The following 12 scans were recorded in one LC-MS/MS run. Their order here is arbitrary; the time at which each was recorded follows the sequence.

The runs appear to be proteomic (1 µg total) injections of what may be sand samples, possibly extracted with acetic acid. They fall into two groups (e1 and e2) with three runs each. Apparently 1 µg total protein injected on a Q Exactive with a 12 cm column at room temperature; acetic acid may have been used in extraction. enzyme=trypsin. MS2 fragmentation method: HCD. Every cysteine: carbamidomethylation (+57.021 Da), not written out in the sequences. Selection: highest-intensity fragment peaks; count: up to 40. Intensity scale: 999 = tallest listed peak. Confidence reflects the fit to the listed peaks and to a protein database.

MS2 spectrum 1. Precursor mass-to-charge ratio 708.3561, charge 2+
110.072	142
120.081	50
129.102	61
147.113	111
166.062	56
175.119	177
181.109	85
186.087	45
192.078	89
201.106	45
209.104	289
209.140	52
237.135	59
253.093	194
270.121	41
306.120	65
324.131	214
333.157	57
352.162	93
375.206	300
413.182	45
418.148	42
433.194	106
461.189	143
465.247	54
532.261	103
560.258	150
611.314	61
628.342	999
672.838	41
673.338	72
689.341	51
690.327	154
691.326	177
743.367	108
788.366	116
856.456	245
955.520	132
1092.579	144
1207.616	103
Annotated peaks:
  175.119 y(1)
  628.342 y(5)
  743.367 y(6)
  856.456 y(7)
  955.520 y(8)
  1092.579 y(9)
  1207.616 y(10)
  672.838 y(11)++
  209.104 b(2)
  324.131 b(3)
  461.189 b(4)
  560.258 b(5)
  673.338 b(6)
  788.366 b(7)
  611.314 y(5)-NH3
  306.120 b(3)-H2O
  181.109 a(2)
  433.194 a(4)
  532.261 a(5)
  209.140 HV-CO internal
  237.135 HV internal
  253.093 HD internal
  352.162 DHV internal
  465.247 DHVI internal
  110.072 immonium H
Ranked matches:
1. AHDHVIDPINER, probability 0.99
tR = 18.5 min

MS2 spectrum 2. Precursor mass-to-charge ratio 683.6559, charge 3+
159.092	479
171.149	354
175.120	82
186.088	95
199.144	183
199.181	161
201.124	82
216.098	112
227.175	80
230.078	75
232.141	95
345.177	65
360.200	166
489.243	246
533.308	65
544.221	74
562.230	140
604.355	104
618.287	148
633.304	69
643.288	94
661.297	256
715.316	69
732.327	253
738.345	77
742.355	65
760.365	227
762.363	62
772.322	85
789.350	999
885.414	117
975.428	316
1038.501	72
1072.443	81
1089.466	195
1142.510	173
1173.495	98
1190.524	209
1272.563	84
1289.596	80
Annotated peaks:
  175.120 y(1)
  232.141 y(2)
  360.200 y(3)
  489.243 y(4)
  618.287 y(5)
  732.327 y(6)
  789.350 y(7)
  975.428 y(8)
  1089.466 y(9)
  1190.524 y(10)
  1289.596 y(11)
  199.144 b(2)
  661.297 b(7)
  760.365 b(8)
  772.322 y(7)-NH3
  1072.443 y(9)-NH3
  1173.495 y(10)-NH3
  1272.563 y(11)-NH3
  643.288 b(7)-H2O
  742.355 b(8)-H2O
  171.149 a(2)
  633.304 a(7)
  186.088 QG internal
  201.124 VT internal
  216.098 TN internal
  345.177 SSAV internal
  159.092 immonium W
Ranked matches:
1. VVGCSSAVVTNWGNEEQGR, probability 0.99
tR = 38.7 min

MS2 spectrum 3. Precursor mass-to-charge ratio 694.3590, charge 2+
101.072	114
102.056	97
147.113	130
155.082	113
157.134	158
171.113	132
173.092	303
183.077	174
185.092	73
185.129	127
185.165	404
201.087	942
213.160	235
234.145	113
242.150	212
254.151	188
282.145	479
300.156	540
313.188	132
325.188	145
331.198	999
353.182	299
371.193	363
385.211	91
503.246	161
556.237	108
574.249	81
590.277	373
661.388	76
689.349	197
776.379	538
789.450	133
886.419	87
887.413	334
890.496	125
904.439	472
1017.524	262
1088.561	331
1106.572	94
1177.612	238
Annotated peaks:
  147.113 y(1)
  234.145 y(2)
  331.198 y(3)
  503.246 y(5)
  590.277 y(6)
  689.349 y(7)
  776.379 y(8)
  904.439 y(9)
  1017.524 y(10)
  1088.561 y(11)
  201.087 b(2)
  300.156 b(3)
  371.193 b(4)
  313.188 y(3)-H2O
  887.413 y(9)-NH3
  183.077 b(2)-H2O
  282.145 b(3)-H2O
  353.182 b(4)-H2O
  102.056 a(1)
  173.092 a(2)
  157.134 AI-CO internal
  171.113 AV internal
  185.092 PS internal
  185.129 AI internal
  242.150 IQ internal
  101.072 immonium Q
Ranked matches:
1. EAVAIQSVSGDPSK, probability 0.99
tR = 24.9 min

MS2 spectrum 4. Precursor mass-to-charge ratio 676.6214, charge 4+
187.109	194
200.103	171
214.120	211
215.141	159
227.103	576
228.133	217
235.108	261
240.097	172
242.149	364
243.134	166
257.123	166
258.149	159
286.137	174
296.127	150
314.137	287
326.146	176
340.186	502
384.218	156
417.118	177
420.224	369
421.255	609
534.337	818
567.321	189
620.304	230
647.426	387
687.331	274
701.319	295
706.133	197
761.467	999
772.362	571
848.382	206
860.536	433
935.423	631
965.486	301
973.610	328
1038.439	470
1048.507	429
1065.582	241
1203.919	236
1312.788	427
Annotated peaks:
  421.255 y(3)
  534.337 y(4)
  647.426 y(5)
  761.467 y(6)
  860.536 y(7)
  973.610 y(8)
  1312.788 y(11)
  215.141 b(2)
  772.362 b(7)
  935.423 b(8)
  1048.507 b(9)
  687.331 b(12)-H2O++
  214.120 VN internal
  227.103 PE internal
  228.133 NL internal
  235.108 FS internal
  242.149 LQ internal
  243.134 EL internal
  257.123 QQ internal
  314.137 SPE internal
  340.186 PEL internal
Ranked matches:
1. LTHFSADYLQQSPELLVNLLFVR, probability 0.99
tR = 92.0 min

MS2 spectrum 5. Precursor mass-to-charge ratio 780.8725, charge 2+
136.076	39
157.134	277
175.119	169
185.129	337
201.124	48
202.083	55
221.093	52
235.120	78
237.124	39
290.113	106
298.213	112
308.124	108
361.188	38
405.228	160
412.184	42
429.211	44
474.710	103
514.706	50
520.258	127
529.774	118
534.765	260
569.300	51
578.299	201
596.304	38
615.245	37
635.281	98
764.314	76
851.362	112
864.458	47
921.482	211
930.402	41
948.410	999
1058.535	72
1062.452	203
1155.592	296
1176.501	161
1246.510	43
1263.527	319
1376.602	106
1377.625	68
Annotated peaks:
  175.119 y(1)
  405.228 y(3)
  520.258 y(4)
  635.281 y(5)
  851.362 y(7)
  948.410 y(8)
  474.710 y(8)++
  1062.452 y(9)
  1176.501 y(10)
  1263.527 y(11)
  1376.602 y(12)
  185.129 b(2)
  298.213 b(3)
  930.402 y(8)-H2O
  1246.510 y(11)-NH3
  596.304 b(6)-NH3
  157.134 a(2)
  201.124 LS internal
  202.083 SN internal
  429.211 LSNN internal
Ranked matches:
1. AILSNNPSEDDMVR, probability 0.99
tR = 34.8 min

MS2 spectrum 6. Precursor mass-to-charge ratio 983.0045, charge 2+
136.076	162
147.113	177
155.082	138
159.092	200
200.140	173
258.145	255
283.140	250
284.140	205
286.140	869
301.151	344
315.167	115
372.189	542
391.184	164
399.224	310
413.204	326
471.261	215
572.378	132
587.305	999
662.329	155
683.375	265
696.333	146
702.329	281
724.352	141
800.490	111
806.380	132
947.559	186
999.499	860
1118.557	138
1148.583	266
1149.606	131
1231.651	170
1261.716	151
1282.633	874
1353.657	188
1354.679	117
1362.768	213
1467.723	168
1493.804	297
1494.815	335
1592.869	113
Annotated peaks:
  147.113 y(1)
  391.184 y(3)
  587.305 y(5)
  702.329 y(6)
  999.499 y(9)
  1282.633 y(11)
  1353.657 y(12)
  1467.723 y(13)
  286.140 b(3)
  399.224 b(4)
  683.375 b(7)
  258.145 a(3)
  283.140 NAP internal
  284.140 PW internal
  413.204 PTVD internal
  696.333 PWPTVD internal
  159.092 immonium W
Ranked matches:
1. DGLIVNAPWPTVDPVDEK, probability 0.99
Probable co-eluting peptide: NIYDAGVIQLAGSFPGEGR [z=2] - y(6) 662.329, y(8) 806.380, y(11) 1118.557, y(12) 1231.651
tR = 68.0 min

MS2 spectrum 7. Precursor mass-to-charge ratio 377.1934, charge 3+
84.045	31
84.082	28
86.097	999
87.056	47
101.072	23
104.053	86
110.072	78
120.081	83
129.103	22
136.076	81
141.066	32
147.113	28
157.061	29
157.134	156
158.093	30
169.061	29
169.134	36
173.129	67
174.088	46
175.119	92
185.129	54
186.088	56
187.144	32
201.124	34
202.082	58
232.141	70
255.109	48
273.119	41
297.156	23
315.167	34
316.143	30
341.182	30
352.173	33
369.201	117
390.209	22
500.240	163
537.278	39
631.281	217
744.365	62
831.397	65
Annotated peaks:
  175.119 y(1)
  232.141 y(2)
  369.201 y(3)
  500.240 y(4)
  631.281 y(5)
  316.143 y(5)++
  744.365 y(6)
  831.397 y(7)
  185.129 b(2)
  158.093 y(1)-NH3
  352.173 y(3)-NH3
  157.134 a(2)
  173.129 SL-CO internal
  174.088 NS-CO internal
  186.088 AN internal
  201.124 SL internal
  202.082 NS internal
  255.109 ANS-H2O internal
  273.119 ANS internal
  297.156 NSL-H2O internal
  315.167 NSL internal
  86.097 immonium L/I
  87.056 immonium N
  104.053 immonium M
  110.072 immonium H
Ranked matches:
1. LANSLMMHGR, probability 0.99
tR = 20.2 min

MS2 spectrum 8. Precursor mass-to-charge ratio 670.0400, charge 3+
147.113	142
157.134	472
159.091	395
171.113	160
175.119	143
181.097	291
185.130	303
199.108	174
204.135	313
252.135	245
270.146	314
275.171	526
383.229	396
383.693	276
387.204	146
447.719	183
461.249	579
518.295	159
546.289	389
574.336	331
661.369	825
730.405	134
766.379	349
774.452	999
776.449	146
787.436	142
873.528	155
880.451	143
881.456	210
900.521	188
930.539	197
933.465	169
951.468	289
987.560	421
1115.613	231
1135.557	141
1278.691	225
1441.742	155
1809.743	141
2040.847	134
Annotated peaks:
  147.113 y(1)
  204.135 y(2)
  275.171 y(3)
  461.249 y(4)
  574.336 y(5)
  661.369 y(6)
  774.452 y(7)
  873.528 y(8)
  930.539 y(9)
  987.560 y(10)
  1115.613 y(12)
  1278.691 y(13)
  1441.742 y(14)
  185.130 b(2)
  383.229 b(4)
  730.405 b(7)
  1135.557 b(12)
  157.134 a(2)
  171.113 PT-CO internal
  181.097 PT-H2O internal
  199.108 PT internal
  252.135 PTA-H2O internal
  270.146 PTA internal
  387.204 SLW internal
  546.289 PTALY internal
  159.091 immonium W
Ranked matches:
1. ALPTALYYGAGGVLSLWAGK, probability 0.99
tR = 85.8 min

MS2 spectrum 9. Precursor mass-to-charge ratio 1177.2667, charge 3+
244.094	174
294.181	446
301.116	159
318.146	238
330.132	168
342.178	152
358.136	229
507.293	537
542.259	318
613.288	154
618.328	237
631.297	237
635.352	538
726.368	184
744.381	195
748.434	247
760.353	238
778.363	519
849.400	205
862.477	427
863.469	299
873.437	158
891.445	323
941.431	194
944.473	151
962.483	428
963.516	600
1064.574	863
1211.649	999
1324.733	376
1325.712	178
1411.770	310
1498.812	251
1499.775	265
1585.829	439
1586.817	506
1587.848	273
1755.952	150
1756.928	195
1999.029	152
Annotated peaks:
  294.181 y(2)
  507.293 y(4)
  635.352 y(5)
  748.434 y(6)
  862.477 y(7)
  963.516 y(8)
  1064.574 y(9)
  1211.649 y(10)
  1324.733 y(11)
  1411.770 y(12)
  1498.812 y(13)
  1585.829 y(14)
  1755.952 y(16)
  1999.029 y(18)
  778.363 b(7)
  891.445 b(8)
  962.483 b(9)
  618.328 y(5)-NH3
  318.146 b(3)-H2O
  760.353 b(7)-H2O
  873.437 b(8)-H2O
  944.473 b(9)-H2O
  244.094 NE internal
  301.116 DQG internal
  330.132 EEA internal
  342.178 INN internal
  358.136 NNE internal
Ranked matches:
1. FSTLEEAIAINNEVDQGLSSSLFTTNIQNVFK, probability 0.99
tR = 102.2 min

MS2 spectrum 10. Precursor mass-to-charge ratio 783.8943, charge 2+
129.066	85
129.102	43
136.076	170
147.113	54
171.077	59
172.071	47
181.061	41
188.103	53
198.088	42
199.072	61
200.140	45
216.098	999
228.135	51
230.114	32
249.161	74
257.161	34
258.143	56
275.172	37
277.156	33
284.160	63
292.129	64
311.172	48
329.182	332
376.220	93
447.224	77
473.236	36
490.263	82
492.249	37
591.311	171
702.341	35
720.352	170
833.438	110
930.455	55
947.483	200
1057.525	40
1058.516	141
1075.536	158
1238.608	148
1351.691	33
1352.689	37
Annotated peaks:
  147.113 y(1)
  275.172 y(2)
  376.220 y(3)
  490.263 y(4)
  591.311 y(5)
  720.352 y(6)
  833.438 y(7)
  947.483 y(8)
  1075.536 y(9)
  1238.608 y(10)
  1351.691 y(11)
  216.098 b(2)
  329.182 b(3)
  492.249 b(4)
  129.102 y(1)-H2O
  257.161 y(2)-H2O
  258.143 y(2)-NH3
  473.236 y(4)-NH3
  702.341 y(6)-H2O
  930.455 y(8)-NH3
  1057.525 y(9)-H2O
  1058.516 y(9)-NH3
  198.088 b(2)-H2O
  199.072 b(2)-NH3
  311.172 b(3)-H2O
  188.103 a(2)
  200.140 NL-CO internal
  228.135 NL internal
  230.114 TQ internal
  249.161 LY-CO internal
  277.156 LY internal
  292.129 YQ internal
  136.076 immonium Y
  1352.689 y(11) M+1
Ranked matches:
1. TNLYQNLETNTQK, probability 0.99
tR = 33.3 min

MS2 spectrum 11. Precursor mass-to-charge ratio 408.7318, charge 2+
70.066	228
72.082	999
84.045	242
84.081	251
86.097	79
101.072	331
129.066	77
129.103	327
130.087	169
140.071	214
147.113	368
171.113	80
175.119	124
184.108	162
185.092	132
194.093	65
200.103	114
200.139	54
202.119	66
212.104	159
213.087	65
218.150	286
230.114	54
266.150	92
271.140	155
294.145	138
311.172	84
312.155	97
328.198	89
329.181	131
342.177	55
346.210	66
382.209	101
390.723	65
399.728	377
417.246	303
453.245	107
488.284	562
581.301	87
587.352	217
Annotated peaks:
  147.113 y(1)
  218.150 y(2)
  346.210 y(3)
  417.246 y(4)
  488.284 y(5)
  587.352 y(6)
  230.114 b(2)
  329.181 b(3)
  129.103 y(1)-H2O
  130.087 y(1)-NH3
  200.139 y(2)-H2O
  328.198 y(3)-H2O
  212.104 b(2)-H2O
  213.087 b(2)-NH3
  311.172 b(3)-H2O
  312.155 b(3)-NH3
  382.209 b(4)-H2O
  453.245 b(5)-H2O
  581.301 b(6)-H2O
  101.072 a(1)
  202.119 a(2)
  399.728 p-H2O++
  171.113 VA internal
  200.103 AQ internal
  271.140 AAQ internal
  342.177 AAQA internal
  72.082 immonium V
  84.045 immonium Q-NH3
  84.081 immonium K-NH3
Ranked matches:
1. QTVAAQAK, probability 0.99
tR = 6.5 min

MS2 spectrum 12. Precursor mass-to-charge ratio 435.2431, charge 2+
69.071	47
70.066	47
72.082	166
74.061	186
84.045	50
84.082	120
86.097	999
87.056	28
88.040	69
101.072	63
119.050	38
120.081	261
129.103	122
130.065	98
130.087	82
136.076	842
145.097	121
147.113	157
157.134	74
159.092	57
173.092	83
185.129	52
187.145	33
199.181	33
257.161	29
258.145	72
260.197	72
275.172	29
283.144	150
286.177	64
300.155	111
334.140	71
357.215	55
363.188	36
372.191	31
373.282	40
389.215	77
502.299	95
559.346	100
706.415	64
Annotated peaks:
  147.113 y(1)
  260.197 y(2)
  373.282 y(3)
  559.346 y(5)
  706.415 y(6)
  129.103 y(1)-H2O
  130.087 y(1)-NH3
  283.144 a(2)
  300.155 ADL internal
  334.140 FAD internal
  84.082 immonium K-NH3
  86.097 immonium L/I
  88.040 immonium D
  120.081 immonium F
  136.076 immonium Y
Ranked matches:
1. YFADLLK, probability 0.98
Probable co-eluting peptide: TAIAIDTIINQK [z=3] - b(2) 173.092, y(2) 275.172, b(3) 286.177, b(4) 357.215, y(3) 389.215, y(4) 502.299
tR = 49.0 min